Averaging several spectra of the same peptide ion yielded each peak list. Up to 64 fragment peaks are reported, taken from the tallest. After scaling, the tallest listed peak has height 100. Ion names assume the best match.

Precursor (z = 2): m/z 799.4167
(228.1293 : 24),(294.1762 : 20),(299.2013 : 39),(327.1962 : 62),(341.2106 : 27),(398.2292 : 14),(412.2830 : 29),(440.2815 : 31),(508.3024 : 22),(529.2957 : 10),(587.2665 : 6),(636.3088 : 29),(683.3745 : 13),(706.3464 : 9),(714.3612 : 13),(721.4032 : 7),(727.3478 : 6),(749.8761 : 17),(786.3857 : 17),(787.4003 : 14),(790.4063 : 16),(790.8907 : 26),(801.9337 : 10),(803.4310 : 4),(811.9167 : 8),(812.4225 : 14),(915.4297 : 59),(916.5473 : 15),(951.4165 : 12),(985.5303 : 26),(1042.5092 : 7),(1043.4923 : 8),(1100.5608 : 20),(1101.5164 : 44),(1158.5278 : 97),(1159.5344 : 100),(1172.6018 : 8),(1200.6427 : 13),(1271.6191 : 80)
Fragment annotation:
- y2, 294.1762
- y4, 508.3024
- y6, 786.3857
- y7, 915.4297
- y8, 1101.5164
- y9, 1158.5278
- y10, 1271.6191
- y10++, 636.3088
- y12++, 714.3612
- y13++, 749.8761
- b3, 228.1293
- b4, 327.1962
- b5, 440.2815
- b7, 683.3745
- b8, 812.4225
- a4, 299.2013
- a5, 412.2830
- precursor-H2O++, 790.4063
- precursor-NH3++, 790.8907
- internal AGVL, 341.2106
- y6 isotope, 787.4003
- y9 isotope, 1159.5344
Interpretation: VAGVLGWEDYTLFK
Chance of being right: 99%
Elemental formula: C77H112N16O21
Bond coverage: 10 of 13

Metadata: The sample was taken from Zea mays. The experiment used CID for fragmentation.